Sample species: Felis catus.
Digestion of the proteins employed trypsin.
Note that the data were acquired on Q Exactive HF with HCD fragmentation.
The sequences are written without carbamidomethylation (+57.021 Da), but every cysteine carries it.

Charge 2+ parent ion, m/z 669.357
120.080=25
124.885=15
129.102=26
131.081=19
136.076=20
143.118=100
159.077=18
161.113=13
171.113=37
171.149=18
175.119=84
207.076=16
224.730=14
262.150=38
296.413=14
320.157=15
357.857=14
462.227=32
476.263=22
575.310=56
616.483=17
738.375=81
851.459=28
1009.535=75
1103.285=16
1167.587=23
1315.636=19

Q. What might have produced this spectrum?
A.
1. GLGTGTLYIAESR	near certain

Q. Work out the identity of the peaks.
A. 131.081 (int(GT-CO)) | 136.076 (imm Y) | 143.118 (a2) | 159.077 (int(GT)) | 171.113 (b2) | 175.119 (y1) | 262.150 (y2) | 462.227 (y4) | 575.310 (y5) | 738.375 (y6) | 851.459 (y7) | 1009.535 (y9) | 1167.587 (y11)

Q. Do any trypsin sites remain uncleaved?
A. No, none.

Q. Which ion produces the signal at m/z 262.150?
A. The ion at m/z 262.150 is y2, corresponding to the last 2 residues (SR), charge 1+.